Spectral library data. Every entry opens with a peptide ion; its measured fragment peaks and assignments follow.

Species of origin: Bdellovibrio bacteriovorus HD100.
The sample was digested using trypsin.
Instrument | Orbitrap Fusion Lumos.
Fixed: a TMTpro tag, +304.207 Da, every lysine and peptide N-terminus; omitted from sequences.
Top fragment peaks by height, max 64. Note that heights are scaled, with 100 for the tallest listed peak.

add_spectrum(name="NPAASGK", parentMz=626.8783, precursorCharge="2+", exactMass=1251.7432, msms=[(226.811,2.3),(226.827,10.2),(230.170,14.2),(232.177,2.3),(233.179,5.2),(248.194,2.0),(305.214,12.0,"cleaved tag"),(374.236,1.5),(388.287,2.6),(391.262,17.2,"a1"),(417.753,3.6,"y6++"),(419.257,98.1,"b1"),(434.236,1.2),(438.246,2.1),(440.254,1.5),(451.320,8.0,"y1"),(508.341,19.8,"y2"),(516.309,6.9,"b2"),(530.291,1.0),(559.351,6.8,"a3"),(570.321,1.8,"b3-NH3"),(587.347,23.1,"b3"),(595.372,30.3,"y3"),(617.873,4.0,"parent-H2O++"),(618.365,16.7,"parent-NH3++"),(658.384,23.4,"b4"),(666.410,28.9,"y4"),(673.362,4.4),(674.363,5.6),(677.373,10.1),(679.381,8.0),(717.420,1.4,"a5"),(727.402,1.4,"b5-H2O"),(737.446,9.9,"y5"),(745.412,10.1,"b5"),(784.423,1.2,"b6-H2O"),(788.408,1.3),(802.434,4.9,"b6"),(816.486,1.8,"y6-H2O"),(820.446,3.2),(833.496,1.3),(834.499,100.0,"y6"),(866.457,2.0),(931.519,1.3),(932.483,1.3),(938.502,1.5),(942.512,1.6),(948.542,8.2),(1020.581,5.1),(1023.584,8.9),(1074.598,4.2),(1091.615,39.6),(1092.613,51.1),(1095.622,71.8),(1097.630,50.8),(1121.610,1.2),(1123.616,1.2),(1156.116,1.2)])
Est. probability: 0.99

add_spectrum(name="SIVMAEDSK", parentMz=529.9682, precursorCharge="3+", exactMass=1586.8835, msms=[(110.071,50.9),(201.087,6.0),(226.810,13.6),(226.827,57.6),(230.170,17.2),(256.128,6.4),(290.658,7.4),(296.198,6.4),(305.160,11.3),(305.214,18.6,"cleaved tag"),(388.288,18.8),(392.246,17.7,"b1"),(409.277,5.9),(433.272,40.5),(451.319,100.0,"y1"),(471.277,7.9),(477.335,9.2,"a2"),(485.276,17.6),(491.275,6.0),(491.313,13.5),(500.937,36.0),(505.330,49.8,"b2"),(510.268,20.0),(512.293,13.5),(513.276,16.8),(538.349,29.8,"y2"),(564.313,26.2),(570.303,18.6),(604.397,95.3,"b3"),(615.319,15.2),(619.406,10.9),(638.344,11.6),(653.378,22.7,"y3"),(677.393,9.1),(682.372,17.6),(696.370,37.1),(711.400,7.4),(721.387,9.1),(728.397,6.0),(734.420,8.8),(735.435,25.8,"b4"),(739.392,7.9),(745.501,7.6),(764.408,8.9,"y4-H2O"),(806.477,8.2,"b5"),(840.418,5.7),(842.454,7.8),(861.511,6.0),(882.408,6.7),(883.408,7.5),(888.428,8.1),(899.434,58.1),(902.447,11.2),(903.445,77.3),(905.453,62.5),(931.453,7.7),(947.667,5.8),(1155.987,9.1)])
Est. probability: 0.99

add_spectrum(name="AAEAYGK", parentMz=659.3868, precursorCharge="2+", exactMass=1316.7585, msms=[(213.619,1.7),(226.106,1.6),(226.822,25.1),(230.170,20.1),(230.455,1.6),(232.177,5.2),(233.179,9.2),(248.195,2.2),(272.124,2.7,"internal-AEA"),(305.214,17.2,"cleaved tag"),(348.257,14.5,"a1"),(376.251,44.6,"b1"),(388.288,5.4),(419.294,4.2,"a2"),(447.288,26.4,"b2"),(451.319,17.6,"y1"),(508.341,48.2,"y2"),(511.266,2.6),(516.285,2.8),(548.335,5.1,"a3"),(565.307,2.2),(576.331,50.9,"b3"),(587.319,2.5),(619.374,7.1,"a4"),(647.367,50.7,"b4"),(650.303,2.2),(650.381,7.9,"parent-H2O++"),(671.404,37.8,"y3"),(710.343,2.5),(742.442,29.4,"y4"),(745.467,3.9),(782.443,11.7),(787.406,3.0),(810.431,39.1,"b5"),(856.433,3.9),(858.439,2.3),(859.438,3.3),(867.454,13.7,"b6"),(871.485,18.1,"y5"),(885.458,6.5),(924.454,2.7),(933.481,3.2),(934.484,3.6),(937.557,2.1),(942.521,31.9,"y6"),(1013.554,13.5),(1070.573,3.5),(1085.591,9.3),(1088.602,15.8),(1139.610,7.6),(1145.633,5.7),(1156.631,67.4),(1157.627,100.0),(1160.637,52.8),(1162.644,83.8),(1304.736,2.2),(1356.702,2.3)])
Est. probability: 0.99

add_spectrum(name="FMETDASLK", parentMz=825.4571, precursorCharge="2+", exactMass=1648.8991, msms=[(203.066,12.1),(226.814,81.3),(226.830,77.7),(230.170,29.9),(232.176,15.8),(245.078,10.7),(256.282,10.5),(283.355,11.5),(292.129,22.8),(293.113,13.8),(305.215,40.8,"cleaved tag"),(332.107,14.0),(340.207,17.0),(340.711,20.8),(375.727,20.1),(388.287,17.6),(392.141,10.0),(398.167,11.8),(420.243,14.2),(451.321,90.1,"y1"),(452.282,55.6,"b1"),(458.259,12.1),(494.188,12.7),(551.349,32.2),(564.403,29.9,"y2"),(565.312,11.5,"b2-H2O"),(565.361,45.5),(636.399,41.8),(651.429,11.3,"y3"),(679.408,51.3),(680.414,55.0),(682.332,13.3),(683.337,84.0),(707.434,22.8),(712.365,15.3,"b3"),(722.471,22.9,"y4"),(750.444,85.7),(753.373,18.1),(754.375,88.5),(797.424,30.3),(816.454,14.6,"parent-H2O++"),(816.941,12.8,"parent-NH3++"),(836.480,17.2),(898.989,11.3),(913.511,34.9),(914.510,54.2),(928.442,33.1,"b5"),(938.556,11.0,"y6"),(1036.611,15.5),(1041.573,12.2),(1042.576,20.4),(1086.507,16.4,"b7"),(1155.989,14.1),(1198.621,16.8,"y8"),(1245.634,11.6),(1476.788,16.7),(1487.788,14.4),(1488.767,35.1),(1489.767,56.1),(1492.783,54.4),(1494.791,100.0)])
Est. probability: 0.99